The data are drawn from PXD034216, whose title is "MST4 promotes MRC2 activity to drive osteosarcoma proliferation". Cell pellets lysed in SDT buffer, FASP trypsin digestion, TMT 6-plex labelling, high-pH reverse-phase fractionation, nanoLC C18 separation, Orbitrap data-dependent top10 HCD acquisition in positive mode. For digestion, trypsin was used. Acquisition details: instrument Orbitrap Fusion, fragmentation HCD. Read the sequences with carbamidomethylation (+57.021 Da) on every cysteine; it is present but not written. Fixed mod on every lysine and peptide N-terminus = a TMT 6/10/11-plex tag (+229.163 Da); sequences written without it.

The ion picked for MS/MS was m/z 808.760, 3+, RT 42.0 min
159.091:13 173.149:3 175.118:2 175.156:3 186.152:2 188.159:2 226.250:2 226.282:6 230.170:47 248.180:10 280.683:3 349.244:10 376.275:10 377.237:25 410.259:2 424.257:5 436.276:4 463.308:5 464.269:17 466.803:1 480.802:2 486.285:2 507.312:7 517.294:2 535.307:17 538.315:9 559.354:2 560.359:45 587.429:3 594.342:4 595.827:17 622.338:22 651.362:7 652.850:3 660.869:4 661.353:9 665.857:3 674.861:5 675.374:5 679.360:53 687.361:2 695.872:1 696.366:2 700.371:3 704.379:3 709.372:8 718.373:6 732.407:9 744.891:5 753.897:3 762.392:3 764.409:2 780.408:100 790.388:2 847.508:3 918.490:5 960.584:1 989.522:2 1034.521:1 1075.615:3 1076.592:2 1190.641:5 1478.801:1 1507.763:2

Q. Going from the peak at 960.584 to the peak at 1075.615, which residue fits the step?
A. The gap amounts to 115.031; the matching residue is aspartate (D) at residue mass 115.027.

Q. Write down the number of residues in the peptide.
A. Number of residues: 16.

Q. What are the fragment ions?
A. 376.275 [y_1], 463.308 [y_2], 560.359 [y_3], 280.683 [y_3^2], 675.374 [y_4], 732.407 [y_5], 918.490 [y_6], 989.522 [y_7], 587.429 [b_1], 847.508 [b_3], 424.257 [b_3^2], 960.584 [b_4], 480.802 [b_4^2], 1075.615 [b_5], 538.315 [b_5^2], 1190.641 [b_6], 595.827 [b_6^2], 674.861 [b_8^2], 718.373 [b_9^2], 753.897 [b_10^2], 665.857 [b_8-H2O^2], 709.372 [b_9-H2O^2], 744.891 [b_10-H2O^2], 159.091 [imm. W], 230.170 [whole tag]

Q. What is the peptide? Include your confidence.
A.
1) KMEIDDGTSAWGDPSK (prob. 99%)